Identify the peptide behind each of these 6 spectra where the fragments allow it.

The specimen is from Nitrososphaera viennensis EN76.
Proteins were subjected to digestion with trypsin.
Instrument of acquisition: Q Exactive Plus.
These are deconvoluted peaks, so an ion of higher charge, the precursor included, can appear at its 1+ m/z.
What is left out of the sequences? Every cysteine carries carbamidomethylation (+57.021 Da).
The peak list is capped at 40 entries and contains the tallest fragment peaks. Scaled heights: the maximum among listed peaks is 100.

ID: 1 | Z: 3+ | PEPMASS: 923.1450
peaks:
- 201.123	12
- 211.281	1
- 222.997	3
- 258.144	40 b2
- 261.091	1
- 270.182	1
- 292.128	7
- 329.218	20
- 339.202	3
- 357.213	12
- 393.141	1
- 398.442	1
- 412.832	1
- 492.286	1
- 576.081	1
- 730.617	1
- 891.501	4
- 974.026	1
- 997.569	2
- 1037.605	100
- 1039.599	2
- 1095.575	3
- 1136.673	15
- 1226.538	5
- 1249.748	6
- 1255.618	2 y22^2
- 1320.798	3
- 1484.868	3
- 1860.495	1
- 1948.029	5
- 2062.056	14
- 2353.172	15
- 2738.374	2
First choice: EKTVGDNM(ox)DVTVLRDGQLQHIQVR
How sure: 55%
Precursor neutral mass: 2766.413 Da

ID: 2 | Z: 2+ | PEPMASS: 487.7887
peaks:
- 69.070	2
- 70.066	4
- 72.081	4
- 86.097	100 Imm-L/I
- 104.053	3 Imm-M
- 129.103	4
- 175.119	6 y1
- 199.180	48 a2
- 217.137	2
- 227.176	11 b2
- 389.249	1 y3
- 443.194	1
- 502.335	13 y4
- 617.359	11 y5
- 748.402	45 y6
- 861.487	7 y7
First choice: IIMDLTLR
How sure: 99%
Calculated monoisotopic mass: 973.5630 Da
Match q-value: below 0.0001
Protein: Putative myo-inositol-1-phosphate synthase (NVIE_008100, A0A060HP99)
Position in protein: 276-283
Precursor neutral mass: 973.563 Da
Residues whose order the peaks leave open: T6-L7

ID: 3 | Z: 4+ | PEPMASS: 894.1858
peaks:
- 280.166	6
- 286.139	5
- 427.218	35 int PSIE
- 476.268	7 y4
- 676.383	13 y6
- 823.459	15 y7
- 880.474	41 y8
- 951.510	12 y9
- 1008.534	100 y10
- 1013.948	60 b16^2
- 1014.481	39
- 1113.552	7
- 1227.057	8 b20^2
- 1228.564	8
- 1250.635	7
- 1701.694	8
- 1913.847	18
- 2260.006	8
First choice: SKEEEQDYRYFPEPDIPSIELGAGFISSLEK
How sure: 90%
Calculated monoisotopic mass: 3572.7199 Da
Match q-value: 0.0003
Protein: Aspartyl/glutamyl-tRNA(Asn/Gln) amidotransferase subunit B (gatB, A0A060HK28)
Position in protein: 281-311
Precursor neutral mass: 3572.714 Da
Residues whose order the peaks leave open: S1-I16, P17-E20, I26-S27, S28-K31

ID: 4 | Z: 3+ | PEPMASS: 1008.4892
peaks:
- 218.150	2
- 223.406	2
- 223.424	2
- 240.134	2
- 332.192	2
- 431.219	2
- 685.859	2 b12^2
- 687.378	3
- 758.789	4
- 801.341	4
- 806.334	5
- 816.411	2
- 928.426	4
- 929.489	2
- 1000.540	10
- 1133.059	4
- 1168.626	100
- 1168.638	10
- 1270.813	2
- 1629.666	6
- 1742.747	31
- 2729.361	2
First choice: KKEVARPM(ox)MPGEYVLASEPVMCNTNR
How sure: 20%
Lower-ranked matches: KKEVARPMM(ox)PGEYVLASEPVMCNTNR (20%); KKEVARPMMPGEYVLASEPVM(ox)CNTNR (15%)
The doubt is over which residue is modified.
Precursor neutral mass: 3022.446 Da

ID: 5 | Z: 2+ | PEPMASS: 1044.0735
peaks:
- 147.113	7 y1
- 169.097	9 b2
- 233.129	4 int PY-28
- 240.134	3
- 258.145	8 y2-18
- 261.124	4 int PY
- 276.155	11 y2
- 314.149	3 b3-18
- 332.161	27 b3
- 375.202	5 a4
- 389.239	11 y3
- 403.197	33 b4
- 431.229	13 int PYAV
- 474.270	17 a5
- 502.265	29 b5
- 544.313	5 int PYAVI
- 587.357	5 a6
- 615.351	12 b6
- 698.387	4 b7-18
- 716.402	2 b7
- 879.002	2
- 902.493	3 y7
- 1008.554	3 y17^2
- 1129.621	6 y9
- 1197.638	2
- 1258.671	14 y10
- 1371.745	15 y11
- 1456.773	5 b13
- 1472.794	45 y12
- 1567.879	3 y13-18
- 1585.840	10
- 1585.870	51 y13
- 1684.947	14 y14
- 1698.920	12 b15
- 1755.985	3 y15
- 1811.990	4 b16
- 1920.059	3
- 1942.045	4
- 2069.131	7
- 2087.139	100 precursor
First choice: APYAVITLENIRDEIIEK
How sure: 99%
Calculated monoisotopic mass: 2086.1310 Da
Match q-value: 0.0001
Protein: Multifunctional fusion protein (rpoA, A0A060HJ87)
Position in protein: 178-195
Precursor neutral mass: 2086.132 Da
Residues whose order the peaks leave open: N10-I11, R12-D13, E14-I15

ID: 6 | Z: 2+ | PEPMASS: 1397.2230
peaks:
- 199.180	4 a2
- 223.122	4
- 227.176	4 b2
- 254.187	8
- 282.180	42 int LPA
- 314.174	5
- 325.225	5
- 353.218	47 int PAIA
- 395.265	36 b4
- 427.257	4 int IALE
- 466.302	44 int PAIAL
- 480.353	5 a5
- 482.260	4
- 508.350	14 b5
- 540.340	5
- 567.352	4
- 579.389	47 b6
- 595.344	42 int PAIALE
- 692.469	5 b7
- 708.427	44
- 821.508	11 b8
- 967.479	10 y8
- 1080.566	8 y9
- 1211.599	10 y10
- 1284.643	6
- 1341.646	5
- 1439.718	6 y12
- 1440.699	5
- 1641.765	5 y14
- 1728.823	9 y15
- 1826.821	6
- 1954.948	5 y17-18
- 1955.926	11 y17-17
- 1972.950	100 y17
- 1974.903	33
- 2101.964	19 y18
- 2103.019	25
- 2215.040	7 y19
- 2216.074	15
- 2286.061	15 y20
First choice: LLPAIALEPFSSDVEMLTNKYQADK
How sure: 99%
Calculated monoisotopic mass: 2792.4306 Da
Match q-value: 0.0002
Protein: Putative CRISPR-associated protein Cas7 (cas7-2, A0A060HTS9)
Position in protein: 120-144
Precursor neutral mass: 2792.431 Da
Residues whose order the peaks leave open: P3-A4, P9-F10, S12-D13, V14-E15, T18-K25